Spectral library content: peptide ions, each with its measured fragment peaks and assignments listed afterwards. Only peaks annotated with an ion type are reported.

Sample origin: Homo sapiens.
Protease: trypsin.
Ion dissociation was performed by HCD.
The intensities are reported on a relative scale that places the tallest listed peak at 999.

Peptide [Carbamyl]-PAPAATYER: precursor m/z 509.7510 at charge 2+
141.066	373	b1
141.102	112	internal AP-CO
169.097	132	internal AP
175.119	172	y1
184.107	59	a2
212.103	160	b2
240.133	58	internal APA
404.203	519	y7++
568.272	141	y4
639.309	417	y5
710.346	409	y6
807.398	999	y7
878.432	134	y8
Confidence: 99%